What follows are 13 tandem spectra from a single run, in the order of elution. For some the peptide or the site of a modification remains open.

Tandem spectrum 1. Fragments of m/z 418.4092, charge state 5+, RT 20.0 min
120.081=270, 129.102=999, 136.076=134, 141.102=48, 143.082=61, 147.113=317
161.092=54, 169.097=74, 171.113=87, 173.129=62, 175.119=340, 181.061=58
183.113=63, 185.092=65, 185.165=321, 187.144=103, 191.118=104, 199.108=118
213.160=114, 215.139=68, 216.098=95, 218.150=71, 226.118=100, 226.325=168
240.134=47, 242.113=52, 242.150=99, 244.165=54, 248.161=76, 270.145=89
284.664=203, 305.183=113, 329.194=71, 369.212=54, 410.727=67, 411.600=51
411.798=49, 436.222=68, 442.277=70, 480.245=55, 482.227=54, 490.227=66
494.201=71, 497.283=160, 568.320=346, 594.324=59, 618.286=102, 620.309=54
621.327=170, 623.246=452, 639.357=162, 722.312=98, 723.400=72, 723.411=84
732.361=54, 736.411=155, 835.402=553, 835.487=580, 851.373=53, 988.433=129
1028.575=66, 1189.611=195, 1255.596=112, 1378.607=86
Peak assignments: {"147.113": "y(1)+", "248.161": "y(2)+", "305.183": "y(3)+", "436.222": "y(4)+", "851.373": "y(7)+", "988.433": "y(8)+", "1378.607": "y(12)+", "129.102": "b(2)++", "242.150": "b(4)++", "369.212": "b(3)-NH3+", "594.324": "b(5)-NH3+", "136.076": "imm(Y)"}
Plausible peptides:
  KKEPQVSTTTHYN[+0.9840]HMGTK, probability 95%
Species: Rattus norvegicus; Observed mass: 2087.010 Da

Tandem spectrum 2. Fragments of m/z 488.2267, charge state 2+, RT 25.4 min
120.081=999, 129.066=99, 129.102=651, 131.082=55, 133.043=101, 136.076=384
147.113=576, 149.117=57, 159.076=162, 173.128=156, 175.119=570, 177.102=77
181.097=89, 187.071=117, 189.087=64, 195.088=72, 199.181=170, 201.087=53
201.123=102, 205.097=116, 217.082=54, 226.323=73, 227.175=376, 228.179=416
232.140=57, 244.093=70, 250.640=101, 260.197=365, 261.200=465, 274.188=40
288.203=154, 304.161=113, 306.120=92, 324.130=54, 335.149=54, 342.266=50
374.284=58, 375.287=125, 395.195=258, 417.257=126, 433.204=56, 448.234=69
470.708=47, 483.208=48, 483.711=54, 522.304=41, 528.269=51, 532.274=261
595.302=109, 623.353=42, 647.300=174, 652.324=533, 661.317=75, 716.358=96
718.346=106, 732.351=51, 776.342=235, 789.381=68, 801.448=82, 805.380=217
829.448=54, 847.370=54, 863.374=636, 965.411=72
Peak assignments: {"175.119": "y(1)+", "335.149": "y(3)+", "448.234": "y(4)+", "595.302": "y(5)+", "652.324": "y(6)+", "789.381": "y(7)+", "395.195": "y(7)++", "187.071": "b(2)+", "324.130": "b(3)+", "306.120": "b(3)-H2O+", "159.076": "a(2)+", "120.081": "imm(F)"}
Plausible peptides:
  GEHGFIGCR, probability 99%
Observed mass: 974.439 Da

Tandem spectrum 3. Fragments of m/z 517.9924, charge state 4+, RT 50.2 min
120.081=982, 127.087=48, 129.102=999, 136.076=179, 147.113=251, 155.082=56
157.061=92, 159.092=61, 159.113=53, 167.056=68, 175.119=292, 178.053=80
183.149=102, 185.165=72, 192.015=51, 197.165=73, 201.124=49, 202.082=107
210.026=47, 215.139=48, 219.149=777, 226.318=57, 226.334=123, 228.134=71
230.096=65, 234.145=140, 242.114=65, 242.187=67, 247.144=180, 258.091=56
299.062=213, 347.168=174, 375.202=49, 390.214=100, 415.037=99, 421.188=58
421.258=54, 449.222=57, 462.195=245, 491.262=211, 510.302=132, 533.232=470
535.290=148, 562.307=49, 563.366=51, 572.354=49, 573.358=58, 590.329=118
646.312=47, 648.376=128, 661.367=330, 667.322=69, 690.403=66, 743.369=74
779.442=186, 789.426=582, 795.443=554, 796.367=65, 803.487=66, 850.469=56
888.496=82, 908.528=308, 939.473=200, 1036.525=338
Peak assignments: {"175.119": "y(1)+", "347.168": "y(3)+", "462.195": "y(4)+", "533.232": "y(5)+", "646.312": "y(6)+", "743.369": "y(7)+", "202.082": "b(2)+", "120.081": "imm(F)", "159.092": "imm(W)"}
Plausible peptides:
  SNGPENWHKEFPIAN[+0.9840]GDR, probability 90%
Species: Rattus norvegicus; Observed mass: 2067.940 Da

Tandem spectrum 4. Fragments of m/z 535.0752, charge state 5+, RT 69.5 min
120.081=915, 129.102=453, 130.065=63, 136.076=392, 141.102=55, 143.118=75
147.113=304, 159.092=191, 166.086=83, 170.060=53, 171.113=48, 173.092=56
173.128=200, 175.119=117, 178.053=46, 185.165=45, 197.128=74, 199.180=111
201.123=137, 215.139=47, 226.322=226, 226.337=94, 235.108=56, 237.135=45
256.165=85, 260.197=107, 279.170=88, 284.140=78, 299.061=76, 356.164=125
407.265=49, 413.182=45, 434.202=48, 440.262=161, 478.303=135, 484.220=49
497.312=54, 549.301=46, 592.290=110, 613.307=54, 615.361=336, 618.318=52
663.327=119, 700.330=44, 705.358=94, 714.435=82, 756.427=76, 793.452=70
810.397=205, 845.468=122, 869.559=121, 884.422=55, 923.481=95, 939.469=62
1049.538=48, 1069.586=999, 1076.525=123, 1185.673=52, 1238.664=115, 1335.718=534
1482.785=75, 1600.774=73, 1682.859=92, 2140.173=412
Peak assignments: {"147.113": "y(1)+", "260.197": "y(2)+", "1238.664": "y(10)+", "1335.718": "y(11)+", "1482.785": "y(12)+", "1682.859": "y(14)+", "618.318": "b(5)+", "705.358": "b(6)+", "129.102": "y(1)-H2O+", "413.182": "internal-PWE", "484.220": "internal-PWEA", "120.081": "imm(F)", "136.076": "imm(Y)", "159.092": "imm(W)"}
Plausible peptides:
  KFDLNSPWEAFPAYRQPPEHLK as its M+1 isotope, probability 90%
Species: Rattus norvegicus; Observed mass: 2670.340 Da (M+1 peak)

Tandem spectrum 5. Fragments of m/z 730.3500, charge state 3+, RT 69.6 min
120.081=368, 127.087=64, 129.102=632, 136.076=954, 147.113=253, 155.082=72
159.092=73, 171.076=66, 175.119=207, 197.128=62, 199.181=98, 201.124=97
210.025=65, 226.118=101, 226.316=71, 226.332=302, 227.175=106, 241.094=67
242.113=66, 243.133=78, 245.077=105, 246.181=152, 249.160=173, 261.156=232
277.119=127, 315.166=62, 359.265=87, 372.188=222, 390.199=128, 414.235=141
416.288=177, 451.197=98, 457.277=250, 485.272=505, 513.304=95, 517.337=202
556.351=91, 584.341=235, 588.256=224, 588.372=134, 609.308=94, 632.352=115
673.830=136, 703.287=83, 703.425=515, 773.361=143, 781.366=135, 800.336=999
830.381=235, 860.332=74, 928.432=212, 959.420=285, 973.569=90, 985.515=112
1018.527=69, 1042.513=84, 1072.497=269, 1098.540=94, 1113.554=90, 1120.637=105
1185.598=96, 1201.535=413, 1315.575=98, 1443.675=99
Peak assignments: {"147.113": "y(1)+", "451.197": "y(4)+", "588.256": "y(5)+", "703.287": "y(6)+", "800.336": "y(7)+", "1042.513": "b(11)+", "1113.554": "b(12)+", "129.102": "y(1)-H2O+", "241.094": "b(4)-H2O+", "242.113": "internal-SGP", "136.076": "imm(Y)"}
Plausible peptides:
  GGSGPPVYVDLAYIPN[+0.9840]HC[+57.0215]SGK, probability 90%
Species: Rattus norvegicus; Observed mass: 2188.028 Da

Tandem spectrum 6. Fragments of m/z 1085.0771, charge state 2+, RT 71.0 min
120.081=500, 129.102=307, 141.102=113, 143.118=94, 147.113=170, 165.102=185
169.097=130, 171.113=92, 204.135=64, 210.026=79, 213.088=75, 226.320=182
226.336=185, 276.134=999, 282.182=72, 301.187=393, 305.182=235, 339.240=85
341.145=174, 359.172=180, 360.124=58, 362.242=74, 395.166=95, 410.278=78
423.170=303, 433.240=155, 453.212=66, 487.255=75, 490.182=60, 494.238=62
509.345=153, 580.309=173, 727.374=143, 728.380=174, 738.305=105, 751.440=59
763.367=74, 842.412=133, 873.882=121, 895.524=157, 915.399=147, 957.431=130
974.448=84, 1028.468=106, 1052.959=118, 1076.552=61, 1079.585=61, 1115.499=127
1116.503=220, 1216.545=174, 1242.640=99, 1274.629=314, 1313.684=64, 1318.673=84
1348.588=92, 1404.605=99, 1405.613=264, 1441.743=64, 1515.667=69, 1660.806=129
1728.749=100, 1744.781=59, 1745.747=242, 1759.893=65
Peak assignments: {"147.113": "y(1)+", "204.135": "y(2)+", "301.187": "y(3)+", "487.255": "y(5)+", "763.367": "y(7)+", "1274.629": "y(12)+", "1660.806": "y(16)+", "1759.893": "y(17)+", "169.097": "b(2)+", "282.182": "b(3)+", "410.278": "b(4)+", "509.345": "b(5)+", "895.524": "b(9)+", "129.102": "y(1)-H2O+", "974.448": "y(9)-NH3+", "141.102": "a(2)+", "1076.552": "prec-NH3++", "339.240": "internal-PIK", "341.145": "internal-GEPG", "120.081": "imm(F)"}
Plausible peptides:
  APIKVGDTIPSVEVFEGEPGK, probability 99%
Species: Rattus norvegicus; Observed mass: 2168.140 Da

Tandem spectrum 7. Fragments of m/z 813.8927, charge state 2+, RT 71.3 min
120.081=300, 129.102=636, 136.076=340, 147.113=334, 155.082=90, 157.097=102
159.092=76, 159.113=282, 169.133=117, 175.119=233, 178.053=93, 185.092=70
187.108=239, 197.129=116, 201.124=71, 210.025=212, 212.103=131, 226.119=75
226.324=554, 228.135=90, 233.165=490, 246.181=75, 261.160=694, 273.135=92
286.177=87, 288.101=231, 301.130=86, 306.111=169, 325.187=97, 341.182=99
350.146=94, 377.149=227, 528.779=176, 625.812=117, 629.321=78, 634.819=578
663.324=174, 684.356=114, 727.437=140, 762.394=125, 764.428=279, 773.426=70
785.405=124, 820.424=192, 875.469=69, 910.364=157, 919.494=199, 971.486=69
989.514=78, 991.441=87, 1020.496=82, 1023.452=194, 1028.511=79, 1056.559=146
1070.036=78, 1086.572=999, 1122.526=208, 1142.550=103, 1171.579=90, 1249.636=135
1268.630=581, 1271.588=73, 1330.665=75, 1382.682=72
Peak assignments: {"175.119": "y(1)+", "663.324": "y(6)+", "762.394": "y(7)+", "875.469": "y(8)+", "989.514": "y(9)+", "1086.572": "y(10)+", "1249.636": "y(11)+", "306.111": "b(3)+", "377.149": "b(4)+", "288.101": "b(3)-H2O+", "325.187": "internal-PNL", "136.076": "imm(Y)"}
Plausible peptides:
  SSMAYPNLVAMASQR as its M+1 isotope, probability 99%
Species: Rattus norvegicus; Observed mass: 1625.771 Da (M+1 peak)

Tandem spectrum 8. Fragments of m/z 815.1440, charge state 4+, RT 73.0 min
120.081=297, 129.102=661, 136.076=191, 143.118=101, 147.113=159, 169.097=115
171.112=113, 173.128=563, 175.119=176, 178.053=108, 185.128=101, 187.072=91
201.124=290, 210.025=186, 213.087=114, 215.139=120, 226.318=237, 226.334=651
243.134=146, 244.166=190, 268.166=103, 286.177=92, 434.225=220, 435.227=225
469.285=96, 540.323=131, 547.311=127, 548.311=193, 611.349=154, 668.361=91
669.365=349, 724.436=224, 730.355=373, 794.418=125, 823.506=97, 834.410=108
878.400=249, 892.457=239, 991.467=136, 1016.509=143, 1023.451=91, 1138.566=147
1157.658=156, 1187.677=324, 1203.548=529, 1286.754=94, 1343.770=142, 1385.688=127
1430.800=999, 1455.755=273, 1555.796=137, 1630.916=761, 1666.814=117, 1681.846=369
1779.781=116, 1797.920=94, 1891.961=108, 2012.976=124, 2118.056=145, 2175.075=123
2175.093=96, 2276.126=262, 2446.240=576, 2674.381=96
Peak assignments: {"147.113": "y(1)+", "244.166": "y(2)+", "730.355": "y(7)+", "991.467": "y(10)+", "1203.548": "y(12)+", "1385.688": "b(11)+", "1555.796": "b(13)+", "1797.920": "b(15)+", "129.102": "y(1)-H2O+", "1666.814": "b(14)-H2O+", "834.410": "b(14)-NH3++", "120.081": "imm(F)"}
Plausible peptides:
  EFKPRPQEPFELGELEQPN[+0.9840]GGFPC[+57.0215]ASAPK, probability 90%
Species: Rattus norvegicus; Observed mass: 3256.547 Da

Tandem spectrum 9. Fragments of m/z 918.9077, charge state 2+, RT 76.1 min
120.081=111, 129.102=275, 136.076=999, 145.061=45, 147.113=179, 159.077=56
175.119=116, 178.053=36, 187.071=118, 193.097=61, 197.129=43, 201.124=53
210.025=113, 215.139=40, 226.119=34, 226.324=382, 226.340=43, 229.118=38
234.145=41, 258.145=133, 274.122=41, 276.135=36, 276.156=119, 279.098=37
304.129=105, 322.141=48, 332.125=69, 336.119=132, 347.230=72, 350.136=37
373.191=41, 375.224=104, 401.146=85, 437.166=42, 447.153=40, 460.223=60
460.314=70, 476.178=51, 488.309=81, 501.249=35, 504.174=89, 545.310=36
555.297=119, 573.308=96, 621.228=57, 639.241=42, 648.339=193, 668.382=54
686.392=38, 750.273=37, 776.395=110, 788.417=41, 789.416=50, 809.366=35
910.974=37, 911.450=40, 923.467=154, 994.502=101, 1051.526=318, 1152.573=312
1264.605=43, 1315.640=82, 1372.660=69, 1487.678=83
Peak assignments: {"147.113": "y(1)+", "276.156": "y(2)+", "375.224": "y(3)+", "488.309": "y(4)+", "648.339": "y(5)+", "776.395": "y(6)+", "923.467": "y(7)+", "994.502": "y(8)+", "1051.526": "y(9)+", "1152.573": "y(10)+", "1315.640": "y(11)+", "1372.660": "y(12)+", "1487.678": "y(13)+", "187.071": "b(2)+", "350.136": "b(3)+", "129.102": "y(1)-H2O+", "258.145": "y(2)-H2O+", "332.125": "b(3)-H2O+", "447.153": "b(4)-H2O+", "504.174": "b(5)-H2O+", "159.077": "a(2)+", "322.141": "a(3)+", "201.124": "internal-VE-CO", "229.118": "internal-VE", "274.122": "internal-C[+57.0215]L", "276.135": "internal-FQ", "279.098": "internal-YN[+0.9840]", "336.119": "internal-GYN[+0.9840]", "373.191": "internal-C[+57.0215]LV", "437.166": "internal-N[+0.9840]GYT", "501.249": "internal-QC[+57.0215]LV", "120.081": "imm(F)", "136.076": "imm(Y)"}
Plausible peptides:
  EGYN[+0.9840]GYTGAFQC[+57.0215]LVEK, probability 99%
Observed mass: 1835.801 Da

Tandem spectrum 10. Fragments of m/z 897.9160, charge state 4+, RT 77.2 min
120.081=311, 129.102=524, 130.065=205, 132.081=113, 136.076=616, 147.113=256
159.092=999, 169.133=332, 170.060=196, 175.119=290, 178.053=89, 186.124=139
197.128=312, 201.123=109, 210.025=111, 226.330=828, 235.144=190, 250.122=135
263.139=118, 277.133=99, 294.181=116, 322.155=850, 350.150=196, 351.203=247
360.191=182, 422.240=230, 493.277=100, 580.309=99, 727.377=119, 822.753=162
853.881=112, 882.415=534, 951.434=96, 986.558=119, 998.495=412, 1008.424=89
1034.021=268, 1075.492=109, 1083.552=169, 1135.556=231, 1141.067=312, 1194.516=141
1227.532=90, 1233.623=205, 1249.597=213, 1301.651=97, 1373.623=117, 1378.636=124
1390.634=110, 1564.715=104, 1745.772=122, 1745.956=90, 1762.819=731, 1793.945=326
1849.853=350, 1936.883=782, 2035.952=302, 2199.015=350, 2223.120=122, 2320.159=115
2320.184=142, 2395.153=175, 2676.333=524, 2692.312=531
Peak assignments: {"147.113": "y(1)+", "294.181": "y(2)+", "351.203": "y(3)+", "422.240": "y(4)+", "493.277": "y(5)+", "580.309": "y(6)+", "727.377": "y(7)+", "998.495": "y(10)+", "1135.556": "y(11)+", "1249.597": "y(12)+", "1378.636": "y(13)+", "1564.715": "y(14)+", "1762.819": "y(16)+", "1849.853": "y(17)+", "1936.883": "y(18)+", "2035.952": "y(19)+", "2199.015": "y(20)+", "2395.153": "y(22)+", "350.150": "b(2)+", "1194.516": "b(10)+", "1390.634": "b(12)+", "129.102": "y(1)-H2O+", "1373.623": "b(12)-NH3+", "322.155": "a(2)+", "169.133": "internal-PV-CO", "197.128": "internal-PV", "235.144": "internal-VY-CO", "263.139": "internal-VY", "360.191": "internal-PVY", "120.081": "imm(F)", "136.076": "imm(Y)", "159.092": "imm(W)"}
Plausible peptides:
  WYNGTDNKNTPVYVSSPTWENHN[+0.9840]GVFSAAGFK, probability 95%
Species: Rattus norvegicus; Observed mass: 3587.635 Da

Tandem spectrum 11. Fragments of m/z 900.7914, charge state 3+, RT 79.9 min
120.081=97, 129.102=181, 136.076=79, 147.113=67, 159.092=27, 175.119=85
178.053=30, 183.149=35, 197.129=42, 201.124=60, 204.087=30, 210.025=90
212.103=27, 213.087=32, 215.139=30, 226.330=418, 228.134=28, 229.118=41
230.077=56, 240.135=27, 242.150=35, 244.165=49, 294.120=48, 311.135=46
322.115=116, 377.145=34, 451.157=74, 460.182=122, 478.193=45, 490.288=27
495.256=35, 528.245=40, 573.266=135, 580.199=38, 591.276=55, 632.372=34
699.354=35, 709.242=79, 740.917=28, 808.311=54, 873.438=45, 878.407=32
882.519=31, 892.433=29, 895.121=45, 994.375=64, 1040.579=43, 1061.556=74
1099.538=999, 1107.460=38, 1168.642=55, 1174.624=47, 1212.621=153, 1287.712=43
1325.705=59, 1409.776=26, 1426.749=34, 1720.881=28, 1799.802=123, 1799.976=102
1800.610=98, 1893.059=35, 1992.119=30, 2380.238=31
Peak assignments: {"147.113": "y(1)+", "632.372": "y(5)+", "882.519": "y(7)+", "1040.579": "y(9)+", "1168.642": "y(10)+", "1409.776": "y(12)+", "740.917": "y(13)++", "1893.059": "y(17)+", "1992.119": "y(18)+", "322.115": "b(3)+", "451.157": "b(4)+", "580.199": "b(5)+", "709.242": "b(6)+", "808.311": "b(7)+", "994.375": "b(9)+", "1107.460": "b(10)+", "129.102": "y(1)-H2O+", "294.120": "a(3)+", "895.121": "prec-NH3+++"}
Plausible peptides:
  SN[-17.0265]HEEEVADLLAQIQASHITVERK, probability 70%
Observed mass: 2699.352 Da

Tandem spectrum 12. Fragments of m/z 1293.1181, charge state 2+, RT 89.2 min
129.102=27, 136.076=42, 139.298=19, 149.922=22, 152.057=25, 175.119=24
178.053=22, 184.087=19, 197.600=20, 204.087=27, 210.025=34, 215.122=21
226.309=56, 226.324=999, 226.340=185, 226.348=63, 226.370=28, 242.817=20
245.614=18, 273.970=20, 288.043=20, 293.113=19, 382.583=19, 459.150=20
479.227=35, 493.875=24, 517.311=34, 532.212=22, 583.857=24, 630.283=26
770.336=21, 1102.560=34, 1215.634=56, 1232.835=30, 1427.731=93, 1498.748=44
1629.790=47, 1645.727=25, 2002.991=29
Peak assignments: {"175.119": "y(1)+", "517.311": "y(5)+", "1102.560": "y(10)+", "1215.634": "y(11)+", "1427.731": "y(13)+", "1498.748": "y(14)+", "1629.790": "y(15)+", "293.113": "b(2)+", "136.076": "imm(Y)"}
Plausible peptides:
  EYYKN[+0.9840]GTVMAPDLPEMLDLAGTR, probability 85%
Species: Rattus norvegicus; Observed mass: 2584.222 Da

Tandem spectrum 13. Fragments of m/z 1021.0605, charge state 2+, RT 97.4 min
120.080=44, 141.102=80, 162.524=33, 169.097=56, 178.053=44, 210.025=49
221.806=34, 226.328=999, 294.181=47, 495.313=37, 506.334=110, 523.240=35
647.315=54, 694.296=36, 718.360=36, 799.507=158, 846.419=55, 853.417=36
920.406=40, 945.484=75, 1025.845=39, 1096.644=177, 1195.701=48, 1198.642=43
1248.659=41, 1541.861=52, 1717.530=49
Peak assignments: {"294.181": "y(2)+", "506.334": "y(4)+", "799.507": "y(7)+", "1096.644": "y(10)+", "1195.701": "y(11)+", "1541.861": "y(14)+", "169.097": "b(2)+", "647.315": "b(6)+", "718.360": "b(7)+", "846.419": "b(8)+", "945.484": "b(9)+", "141.102": "a(2)+", "120.080": "imm(F)"}
Plausible peptides:
  APPSFFAQVPQ[+0.9840]APPVLVFK, probability 95%
Species: Rattus norvegicus; Observed mass: 2040.106 Da

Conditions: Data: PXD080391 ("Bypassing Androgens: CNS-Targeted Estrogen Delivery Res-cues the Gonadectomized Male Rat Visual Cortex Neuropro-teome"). The sample was obtained from Rattus norvegicus. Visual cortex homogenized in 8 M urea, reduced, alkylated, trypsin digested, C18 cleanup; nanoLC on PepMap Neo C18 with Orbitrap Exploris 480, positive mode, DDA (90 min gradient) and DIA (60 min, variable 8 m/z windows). Conditions of this sample: strain: Brown Norway; material: visual cortex. Protein digestion was performed with trypsin. Instrument for these spectra: Orbitrap Exploris 480.